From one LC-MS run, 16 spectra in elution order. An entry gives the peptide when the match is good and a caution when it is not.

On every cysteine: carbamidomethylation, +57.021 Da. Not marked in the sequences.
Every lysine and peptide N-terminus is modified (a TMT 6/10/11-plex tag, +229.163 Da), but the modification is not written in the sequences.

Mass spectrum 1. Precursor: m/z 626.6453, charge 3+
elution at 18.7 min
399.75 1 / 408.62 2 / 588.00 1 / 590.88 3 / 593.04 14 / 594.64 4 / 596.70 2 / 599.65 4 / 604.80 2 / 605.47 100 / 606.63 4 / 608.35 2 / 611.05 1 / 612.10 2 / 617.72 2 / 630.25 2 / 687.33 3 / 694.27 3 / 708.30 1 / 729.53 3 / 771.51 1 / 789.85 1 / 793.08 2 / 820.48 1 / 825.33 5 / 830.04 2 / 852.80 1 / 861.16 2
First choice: TM[Oxidation]TDVVGNPEEERR 0.90
Formula: C73[13C]4H129N22[15N]O29S; Cleavages seen: 1 of 13; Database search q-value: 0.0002
Interpreted peaks: y10++ (593.04), b4+ (694.27)

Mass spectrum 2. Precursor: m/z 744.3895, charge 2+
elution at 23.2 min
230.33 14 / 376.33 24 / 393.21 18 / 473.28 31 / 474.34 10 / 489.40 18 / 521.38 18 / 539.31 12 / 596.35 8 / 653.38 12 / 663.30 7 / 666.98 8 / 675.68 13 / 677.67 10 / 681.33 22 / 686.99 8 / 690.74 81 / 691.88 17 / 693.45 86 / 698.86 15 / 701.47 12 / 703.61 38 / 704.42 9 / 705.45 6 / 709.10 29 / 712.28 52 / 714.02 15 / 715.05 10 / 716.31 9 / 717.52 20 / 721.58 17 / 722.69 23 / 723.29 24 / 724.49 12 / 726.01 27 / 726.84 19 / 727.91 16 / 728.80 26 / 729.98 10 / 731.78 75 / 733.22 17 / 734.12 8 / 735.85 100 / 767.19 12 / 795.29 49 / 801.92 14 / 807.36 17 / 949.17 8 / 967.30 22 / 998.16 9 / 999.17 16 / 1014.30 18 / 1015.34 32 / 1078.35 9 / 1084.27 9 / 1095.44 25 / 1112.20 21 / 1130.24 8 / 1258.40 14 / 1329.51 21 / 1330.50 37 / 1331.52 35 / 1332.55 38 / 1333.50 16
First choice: YQCNPGYK 0.99
Formula: C61[13C]8H104N14[15N]2O18S; Cleavages seen: 7 of 7; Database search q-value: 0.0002
Interpreted peaks: y4+ (693.45), b4+ (795.29), y7+ (1095.44), y1+ (376.33), b3+ (681.33), y6+ (967.30), b2+ or y2-H2O+ (521.38), b1+ (393.21), y5+ (807.36), y2+ (539.31), a3+ (653.38), y3+ (596.35), b3-H2O+ (663.30)

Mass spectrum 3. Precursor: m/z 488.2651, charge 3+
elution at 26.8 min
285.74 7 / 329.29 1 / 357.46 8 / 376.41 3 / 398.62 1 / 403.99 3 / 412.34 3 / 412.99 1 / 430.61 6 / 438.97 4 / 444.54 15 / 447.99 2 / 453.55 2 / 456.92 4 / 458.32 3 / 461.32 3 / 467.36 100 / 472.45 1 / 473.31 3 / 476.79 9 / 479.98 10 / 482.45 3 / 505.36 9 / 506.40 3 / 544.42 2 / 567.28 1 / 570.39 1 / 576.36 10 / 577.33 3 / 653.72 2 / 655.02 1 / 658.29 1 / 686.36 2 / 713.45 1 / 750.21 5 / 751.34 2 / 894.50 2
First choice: M[Oxidation]ELMHAEK 0.60; alternatively MELM[Oxidation]HAEK 0.40
The site of the modification is ambiguous.
Interpreted peaks (best match): b5++ (444.54), y3+ (576.36), b6++ (479.98), y2+ (505.36), b4+ (750.21), prec-H2O+++ (482.45), y3+ isotope (577.33), y1+ (376.41), b4+ isotope (751.34), y4+ (713.45)

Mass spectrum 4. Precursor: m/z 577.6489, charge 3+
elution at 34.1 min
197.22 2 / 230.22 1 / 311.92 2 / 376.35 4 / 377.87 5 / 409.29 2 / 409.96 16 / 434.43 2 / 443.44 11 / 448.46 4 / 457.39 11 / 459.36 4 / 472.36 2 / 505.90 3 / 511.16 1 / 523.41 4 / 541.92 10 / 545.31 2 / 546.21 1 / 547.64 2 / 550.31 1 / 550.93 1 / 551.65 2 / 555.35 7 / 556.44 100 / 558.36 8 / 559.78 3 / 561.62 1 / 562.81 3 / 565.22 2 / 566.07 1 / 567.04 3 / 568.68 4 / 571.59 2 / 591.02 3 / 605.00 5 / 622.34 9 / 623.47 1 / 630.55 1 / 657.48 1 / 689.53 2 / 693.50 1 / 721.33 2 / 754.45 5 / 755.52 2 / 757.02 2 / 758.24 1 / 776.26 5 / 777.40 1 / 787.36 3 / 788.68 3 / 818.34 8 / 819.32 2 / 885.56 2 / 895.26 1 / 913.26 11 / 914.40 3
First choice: LEGCSHPVVM[Oxidation]K 0.99
Formula: C69[13C]8H129N17[15N]2O21S2; Cleavages seen: 6 of 10; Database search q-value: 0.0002
Interpreted peaks: y5++ (409.96), b6+ (913.26), b6++ (457.39), y3+ (622.34), y5+ (818.34), b8++ (555.35), b9++ (605.00), b5+ (776.26), y2+ (523.41), y1+ (376.35), b7++ (505.90), b6+ isotope (914.40), y4+ (721.33), y5+ isotope (819.32), y3+ isotope (623.47), b5+ isotope (777.40)

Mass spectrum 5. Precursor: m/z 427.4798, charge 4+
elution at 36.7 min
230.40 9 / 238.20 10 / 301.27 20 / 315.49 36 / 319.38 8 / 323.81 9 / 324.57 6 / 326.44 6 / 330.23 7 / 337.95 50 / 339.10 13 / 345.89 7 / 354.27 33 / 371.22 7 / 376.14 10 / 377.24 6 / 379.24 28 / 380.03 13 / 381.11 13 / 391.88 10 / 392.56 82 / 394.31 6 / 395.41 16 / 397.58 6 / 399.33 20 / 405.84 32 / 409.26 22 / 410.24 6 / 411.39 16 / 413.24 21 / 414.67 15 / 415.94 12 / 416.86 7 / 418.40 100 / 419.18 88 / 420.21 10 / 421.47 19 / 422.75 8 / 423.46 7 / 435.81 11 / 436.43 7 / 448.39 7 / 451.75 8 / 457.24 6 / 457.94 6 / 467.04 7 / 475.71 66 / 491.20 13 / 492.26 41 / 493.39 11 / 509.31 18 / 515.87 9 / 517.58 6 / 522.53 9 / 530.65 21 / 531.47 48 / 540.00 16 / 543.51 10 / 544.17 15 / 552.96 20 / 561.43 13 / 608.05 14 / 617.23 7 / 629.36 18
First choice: YVHQLFSQHYR 0.99
Formula: C77[13C]4H116N21[15N]O19; Cleavages seen: 7 of 10; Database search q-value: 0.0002
Interpreted peaks: y7++ (475.71), y2+ (337.95), b2+ (492.26), b3++ (315.49), b4++ (379.24), b7++ (552.96), b3+ (629.36), b6++ (509.31), y8++ (540.00), b2+ isotope (493.39), b5++ (435.81), y5++ (345.89)

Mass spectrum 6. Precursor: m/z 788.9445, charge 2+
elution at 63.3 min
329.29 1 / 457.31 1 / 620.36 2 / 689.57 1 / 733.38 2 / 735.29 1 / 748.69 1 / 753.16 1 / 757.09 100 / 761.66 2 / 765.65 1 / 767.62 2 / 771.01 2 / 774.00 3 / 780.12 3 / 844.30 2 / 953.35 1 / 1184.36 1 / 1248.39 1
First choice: VQYLGYTM[Oxidation]K 0.90
Formula: C67[13C]8H119N13[15N]2O19S; Cleavages seen: 1 of 8; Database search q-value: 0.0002
Interpreted peaks: prec-H2O++ (780.12), b4+ (733.38)

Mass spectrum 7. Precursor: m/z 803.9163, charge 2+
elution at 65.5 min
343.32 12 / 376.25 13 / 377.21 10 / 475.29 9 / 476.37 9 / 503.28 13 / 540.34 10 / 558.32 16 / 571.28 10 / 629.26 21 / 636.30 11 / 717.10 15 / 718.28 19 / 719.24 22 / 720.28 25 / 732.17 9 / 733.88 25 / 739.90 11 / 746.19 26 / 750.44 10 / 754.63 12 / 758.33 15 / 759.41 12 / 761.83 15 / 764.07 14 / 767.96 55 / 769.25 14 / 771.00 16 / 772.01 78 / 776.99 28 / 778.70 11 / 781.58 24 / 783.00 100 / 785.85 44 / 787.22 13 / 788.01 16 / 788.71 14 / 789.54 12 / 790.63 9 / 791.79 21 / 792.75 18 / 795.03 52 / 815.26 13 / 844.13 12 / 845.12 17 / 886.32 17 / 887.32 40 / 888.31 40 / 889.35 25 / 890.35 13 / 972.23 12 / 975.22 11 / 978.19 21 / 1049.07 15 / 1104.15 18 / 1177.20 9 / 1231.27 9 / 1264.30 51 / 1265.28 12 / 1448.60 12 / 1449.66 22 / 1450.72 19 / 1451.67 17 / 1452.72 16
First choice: ISQAWCETNLR 0.99
Formula: C66[13C]4H112N19[15N]O21S; Cleavages seen: 7 of 10; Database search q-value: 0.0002
Interpreted peaks: prec-H2O++ (795.03), y10+ (1264.30), y7+ (978.19), b4+ (629.26), b7+ (1104.15), b3+ (558.32), y8+ (1049.07), y4+ (503.28), b5+ (815.26), y10+ isotope (1265.28), b6+ (975.22), y9+ (1177.20)

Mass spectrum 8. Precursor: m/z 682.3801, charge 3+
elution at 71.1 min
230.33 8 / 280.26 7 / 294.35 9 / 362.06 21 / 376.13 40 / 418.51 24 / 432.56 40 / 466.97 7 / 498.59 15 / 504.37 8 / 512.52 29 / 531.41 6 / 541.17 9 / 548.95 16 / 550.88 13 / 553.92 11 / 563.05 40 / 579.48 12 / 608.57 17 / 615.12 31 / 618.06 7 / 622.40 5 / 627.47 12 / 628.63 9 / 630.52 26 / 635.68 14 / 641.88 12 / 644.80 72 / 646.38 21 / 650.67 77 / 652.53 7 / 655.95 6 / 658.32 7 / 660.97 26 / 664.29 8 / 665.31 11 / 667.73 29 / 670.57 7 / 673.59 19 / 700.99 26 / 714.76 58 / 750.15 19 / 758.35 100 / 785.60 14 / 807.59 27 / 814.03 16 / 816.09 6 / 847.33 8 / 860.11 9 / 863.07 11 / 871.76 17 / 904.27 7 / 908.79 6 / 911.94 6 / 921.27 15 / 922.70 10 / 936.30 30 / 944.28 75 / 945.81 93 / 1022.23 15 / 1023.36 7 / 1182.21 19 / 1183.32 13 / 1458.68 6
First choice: KYICTYINVQER 0.99
Formula: C86[13C]8H151N21[15N]2O25S; Cleavages seen: 10 of 11; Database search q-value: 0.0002
Interpreted peaks: y6+ (758.35), b6++ (644.80), b5++ (563.05), b2++ (376.13), b3++ (432.56), b11++ (936.30), b4++ (512.52), b9++ (807.59), b7++ (700.99), y9+ (1182.21), b2+ (750.15), b10++ (871.76), y8+ (1022.23), y7+ (921.27), b6-NH3++ or b6-H2O++ (635.68), y9+ isotope (1183.32), b1++ (294.35), y7-NH3+ (904.27), y11+ (1458.68)

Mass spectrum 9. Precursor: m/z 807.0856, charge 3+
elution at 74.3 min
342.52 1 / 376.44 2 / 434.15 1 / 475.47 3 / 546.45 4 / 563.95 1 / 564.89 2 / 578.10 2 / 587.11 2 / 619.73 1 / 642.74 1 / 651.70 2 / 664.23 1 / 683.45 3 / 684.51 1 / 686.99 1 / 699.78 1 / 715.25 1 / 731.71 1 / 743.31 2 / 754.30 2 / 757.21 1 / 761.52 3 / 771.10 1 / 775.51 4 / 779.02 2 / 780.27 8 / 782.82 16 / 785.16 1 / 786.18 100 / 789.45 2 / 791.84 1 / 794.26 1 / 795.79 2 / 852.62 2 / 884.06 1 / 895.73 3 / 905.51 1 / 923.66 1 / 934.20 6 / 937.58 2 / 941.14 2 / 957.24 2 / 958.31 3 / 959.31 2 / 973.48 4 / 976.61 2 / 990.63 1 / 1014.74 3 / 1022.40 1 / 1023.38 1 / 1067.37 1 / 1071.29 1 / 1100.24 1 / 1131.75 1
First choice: GGAGENLENTM[Oxidation]AAFQHAVK 0.90
Formula: C98[13C]8H169N27[15N]2O33S; Cleavages seen: 4 of 18; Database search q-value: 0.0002
Interpreted peaks: y3+ (546.45), y4+ (683.45), y2+ (475.47), y1+ (376.44), b16++ (937.58), y4+ isotope (684.51)

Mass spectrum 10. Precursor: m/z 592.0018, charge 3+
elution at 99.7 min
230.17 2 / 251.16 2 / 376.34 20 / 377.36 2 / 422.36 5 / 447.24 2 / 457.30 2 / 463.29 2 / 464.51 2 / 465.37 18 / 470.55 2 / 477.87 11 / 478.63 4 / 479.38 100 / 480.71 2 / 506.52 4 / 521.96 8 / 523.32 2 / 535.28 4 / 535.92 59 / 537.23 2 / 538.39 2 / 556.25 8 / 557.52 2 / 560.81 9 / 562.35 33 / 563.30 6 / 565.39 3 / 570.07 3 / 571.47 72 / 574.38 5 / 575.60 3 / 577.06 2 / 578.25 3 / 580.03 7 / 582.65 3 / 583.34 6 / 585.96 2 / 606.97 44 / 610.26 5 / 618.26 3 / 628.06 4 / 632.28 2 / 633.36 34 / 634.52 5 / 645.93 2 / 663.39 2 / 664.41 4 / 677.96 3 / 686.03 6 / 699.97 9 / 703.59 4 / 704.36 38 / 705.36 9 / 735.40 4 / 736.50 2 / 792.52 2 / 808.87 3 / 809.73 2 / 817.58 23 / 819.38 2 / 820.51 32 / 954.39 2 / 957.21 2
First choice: GCYPLHLAAWK 0.99
Formula: C78[13C]8H130N18[15N]2O18S; Cleavages seen: 8 of 10; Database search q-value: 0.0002
Interpreted peaks: b6++ (479.38), b8++ (571.47), b7++ (535.92), b9++ (606.97), y4+ (704.36), y3+ (633.36), y2+ (562.35), b5+ (820.51), y5+ (817.58), y1+ (376.34), y6++ (477.87), b10++ (699.97), y4+ isotope (705.36), y2+ isotope (563.30), y3+ isotope (634.52), b3+ (610.26), y9++ (664.41), y1+ isotope (377.36)

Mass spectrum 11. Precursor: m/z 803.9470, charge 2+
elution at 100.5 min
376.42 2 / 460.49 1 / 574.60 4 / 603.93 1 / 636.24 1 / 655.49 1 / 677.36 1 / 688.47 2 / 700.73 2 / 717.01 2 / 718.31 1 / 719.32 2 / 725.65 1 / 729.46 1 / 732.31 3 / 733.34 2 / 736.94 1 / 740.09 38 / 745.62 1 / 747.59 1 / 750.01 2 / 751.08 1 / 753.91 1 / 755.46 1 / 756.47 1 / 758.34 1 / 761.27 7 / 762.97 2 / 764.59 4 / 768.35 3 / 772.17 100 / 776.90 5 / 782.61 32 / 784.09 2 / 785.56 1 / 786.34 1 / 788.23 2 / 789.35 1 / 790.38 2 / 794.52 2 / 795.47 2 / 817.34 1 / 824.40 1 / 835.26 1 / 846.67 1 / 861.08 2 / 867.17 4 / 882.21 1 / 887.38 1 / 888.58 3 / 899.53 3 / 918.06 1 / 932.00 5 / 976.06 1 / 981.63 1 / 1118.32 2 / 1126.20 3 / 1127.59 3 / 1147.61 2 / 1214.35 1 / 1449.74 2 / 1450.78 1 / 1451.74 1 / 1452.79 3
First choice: VQM[Oxidation]DM[Oxidation]LQVLLR 0.45
Interpreted peaks: y7+ (888.58), b4+ (719.32)

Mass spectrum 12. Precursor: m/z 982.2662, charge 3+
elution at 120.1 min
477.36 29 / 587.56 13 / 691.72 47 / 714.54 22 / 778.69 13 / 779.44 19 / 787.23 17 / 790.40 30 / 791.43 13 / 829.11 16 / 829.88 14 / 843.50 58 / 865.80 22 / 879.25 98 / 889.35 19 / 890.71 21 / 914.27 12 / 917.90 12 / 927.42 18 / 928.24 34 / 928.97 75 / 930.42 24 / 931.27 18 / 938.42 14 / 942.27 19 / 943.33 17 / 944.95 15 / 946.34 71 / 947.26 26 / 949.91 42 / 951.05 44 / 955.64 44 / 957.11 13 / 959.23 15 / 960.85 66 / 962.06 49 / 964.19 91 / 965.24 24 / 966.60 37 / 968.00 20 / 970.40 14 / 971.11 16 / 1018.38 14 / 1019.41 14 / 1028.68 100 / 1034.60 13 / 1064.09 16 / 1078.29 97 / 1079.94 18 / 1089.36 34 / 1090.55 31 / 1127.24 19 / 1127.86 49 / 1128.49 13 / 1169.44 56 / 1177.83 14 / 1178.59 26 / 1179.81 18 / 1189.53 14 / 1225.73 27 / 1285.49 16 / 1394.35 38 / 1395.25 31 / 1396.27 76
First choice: KAESPVKEEAVAEVVTITK 0.99
Formula: C121[13C]16H234N26[15N]4O39; Cleavages seen: 13 of 18; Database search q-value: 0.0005
Interpreted peaks: b13++ (1028.68), b10++ (879.25), b14++ (1078.29), b12++ (964.19), b11++ (928.97), b9++ (843.50), b15++ (1127.86), y8+ (1089.36), y5+ (790.40), y2+ (477.36), b17-H2O++ (1225.73), b16++ (1178.59), y6+ (889.35), y16++ (1079.94), b18++ (1285.49), y7+ (1018.38), y13++ (938.42), y5+ isotope (791.43), b1+ (587.56)

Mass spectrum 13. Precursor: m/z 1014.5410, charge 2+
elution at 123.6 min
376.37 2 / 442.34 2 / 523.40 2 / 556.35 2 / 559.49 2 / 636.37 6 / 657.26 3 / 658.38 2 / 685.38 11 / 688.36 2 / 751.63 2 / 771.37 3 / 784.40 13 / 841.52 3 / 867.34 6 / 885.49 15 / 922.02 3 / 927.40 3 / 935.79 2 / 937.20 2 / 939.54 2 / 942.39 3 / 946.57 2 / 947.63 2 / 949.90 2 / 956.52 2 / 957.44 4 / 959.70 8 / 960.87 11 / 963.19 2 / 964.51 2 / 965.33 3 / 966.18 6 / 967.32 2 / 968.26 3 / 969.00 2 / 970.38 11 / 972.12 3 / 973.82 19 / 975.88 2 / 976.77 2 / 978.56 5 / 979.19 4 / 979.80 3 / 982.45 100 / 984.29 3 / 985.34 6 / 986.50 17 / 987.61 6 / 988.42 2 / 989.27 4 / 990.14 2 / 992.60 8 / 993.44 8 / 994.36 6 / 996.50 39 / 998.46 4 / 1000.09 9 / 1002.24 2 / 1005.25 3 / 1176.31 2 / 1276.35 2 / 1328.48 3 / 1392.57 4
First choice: SLEEM[Oxidation]NINTDIFK 0.90
Formula: C83[13C]8H148N18[15N]2O29S; Cleavages seen: 3 of 12; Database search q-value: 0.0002
Interpreted peaks: y3+ (636.37), b10+ (1392.57), b4+ (688.36), y2+ (523.40)

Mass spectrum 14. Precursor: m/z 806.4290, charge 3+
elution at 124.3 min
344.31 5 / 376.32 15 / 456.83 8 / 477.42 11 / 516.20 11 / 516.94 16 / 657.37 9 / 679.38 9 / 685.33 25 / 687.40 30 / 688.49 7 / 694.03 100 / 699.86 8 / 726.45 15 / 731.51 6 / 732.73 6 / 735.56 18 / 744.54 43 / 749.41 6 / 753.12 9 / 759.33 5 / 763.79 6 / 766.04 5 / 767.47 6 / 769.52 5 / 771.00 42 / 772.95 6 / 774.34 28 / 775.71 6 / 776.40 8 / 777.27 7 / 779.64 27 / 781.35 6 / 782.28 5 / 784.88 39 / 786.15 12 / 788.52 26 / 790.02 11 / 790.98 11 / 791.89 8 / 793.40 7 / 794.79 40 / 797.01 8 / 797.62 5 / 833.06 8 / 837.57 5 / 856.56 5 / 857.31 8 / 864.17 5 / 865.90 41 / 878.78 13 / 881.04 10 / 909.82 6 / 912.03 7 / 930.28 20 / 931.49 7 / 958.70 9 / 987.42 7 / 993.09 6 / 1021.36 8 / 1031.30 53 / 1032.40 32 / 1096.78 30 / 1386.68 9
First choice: SVQLSWTPGDDNNSPITK 0.90
Formula: C100[13C]8H171N25[15N]2O35; Cleavages seen: 8 of 17; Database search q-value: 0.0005
Interpreted peaks: y11++ (694.03), b7+ (1031.30), y12++ (744.54), b14++ (865.90), b7+ isotope (1032.40), y4+ (687.40), y5+ (774.34), y11-NH3++ or y11-H2O++ (685.33), b6+ (930.28), y12-H2O++ (735.56), y1+ (376.32), b5-H2O+ (726.45), a3+ or b7++ (516.20), y2+ (477.42), y14++ (881.04), y11+ (1386.68), b4+ (657.37), b17++ (1021.36), y4+ isotope (688.49), y4++ (344.31), y13++ (837.57)

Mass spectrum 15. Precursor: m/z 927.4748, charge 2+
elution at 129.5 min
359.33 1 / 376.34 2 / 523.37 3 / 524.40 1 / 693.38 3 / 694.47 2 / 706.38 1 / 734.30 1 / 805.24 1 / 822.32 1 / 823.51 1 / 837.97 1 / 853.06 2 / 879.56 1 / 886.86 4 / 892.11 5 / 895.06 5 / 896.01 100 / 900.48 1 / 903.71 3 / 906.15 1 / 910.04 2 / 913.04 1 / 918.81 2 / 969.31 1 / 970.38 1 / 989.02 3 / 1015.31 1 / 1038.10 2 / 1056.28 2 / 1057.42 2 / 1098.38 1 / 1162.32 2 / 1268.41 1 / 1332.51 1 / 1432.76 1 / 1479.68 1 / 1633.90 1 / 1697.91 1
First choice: EYM[Oxidation]ESFEGIFK 0.90
Formula: C80[13C]8H130N14[15N]2O25S; Cleavages seen: 2 of 10; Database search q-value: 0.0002
Interpreted peaks: y4+ (693.38), y2+ (523.37), y2+ isotope (524.40)

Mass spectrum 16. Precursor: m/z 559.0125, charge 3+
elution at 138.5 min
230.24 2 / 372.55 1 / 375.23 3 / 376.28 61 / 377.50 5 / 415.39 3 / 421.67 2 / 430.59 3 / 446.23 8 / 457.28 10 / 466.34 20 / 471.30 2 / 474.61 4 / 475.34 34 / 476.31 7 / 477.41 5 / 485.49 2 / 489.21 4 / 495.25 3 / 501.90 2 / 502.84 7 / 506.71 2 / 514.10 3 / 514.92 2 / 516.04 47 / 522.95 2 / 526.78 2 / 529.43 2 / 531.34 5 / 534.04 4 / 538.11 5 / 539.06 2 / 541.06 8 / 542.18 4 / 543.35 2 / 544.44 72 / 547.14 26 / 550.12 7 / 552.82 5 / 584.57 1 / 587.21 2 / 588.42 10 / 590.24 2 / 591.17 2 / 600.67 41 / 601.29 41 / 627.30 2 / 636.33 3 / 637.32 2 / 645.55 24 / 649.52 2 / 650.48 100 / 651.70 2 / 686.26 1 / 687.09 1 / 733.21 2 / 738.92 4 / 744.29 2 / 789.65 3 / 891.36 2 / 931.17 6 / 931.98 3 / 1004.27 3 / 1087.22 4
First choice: M[Oxidation]LLGAEAVGLVK 0.99
Formula: C70[13C]8H137N15[15N]2O20S; Cleavages seen: 5 of 11; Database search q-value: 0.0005
Interpreted peaks: b9++ (544.44), y1+ (376.28), b8++ (516.04), b10++ (600.67), y2+ (475.34), y4+ (645.55), b7++ (466.34), y3+ (588.42), y2-H2O+ or b7-H2O++ (457.28), y2+ isotope (476.31)

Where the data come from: The biological material was derived from Homo sapiens. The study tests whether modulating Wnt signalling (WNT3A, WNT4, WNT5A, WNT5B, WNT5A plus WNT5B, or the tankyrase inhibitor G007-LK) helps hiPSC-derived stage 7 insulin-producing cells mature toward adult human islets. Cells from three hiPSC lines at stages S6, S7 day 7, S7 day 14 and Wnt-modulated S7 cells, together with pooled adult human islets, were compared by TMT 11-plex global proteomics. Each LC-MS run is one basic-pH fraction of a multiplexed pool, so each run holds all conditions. Protein cleavage by trypsin. Fragment spectra were generated by CID and measured on Orbitrap Fusion. Expect fragment mass errors of up to 0.5 m/z.